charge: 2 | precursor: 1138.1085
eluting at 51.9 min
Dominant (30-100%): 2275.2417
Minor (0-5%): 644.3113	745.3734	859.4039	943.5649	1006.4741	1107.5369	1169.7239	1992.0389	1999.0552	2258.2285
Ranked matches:
1. [Carbamidomethyl]-LIC[Carbamidomethyl]EATNFTPKPITVSWLK (unlikely)
Fragment matches: b5 at 644.3113, b7 at 859.4039, y8 at 943.5649, b8 at 1006.4741, y17 at 1992.0389, precursor at 2275.2417

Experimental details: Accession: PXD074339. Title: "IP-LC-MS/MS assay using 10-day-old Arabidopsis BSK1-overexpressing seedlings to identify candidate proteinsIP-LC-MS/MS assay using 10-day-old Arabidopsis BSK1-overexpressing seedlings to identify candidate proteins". Taxonomy: Arabidopsis thaliana. Sample conditions: material: seedlings; time: 10 days; extract: anti-GFP immunoprecipitation. Protease used: trypsin. Spectra were acquired by CID fragmentation; the instrument was timsTOF Pro.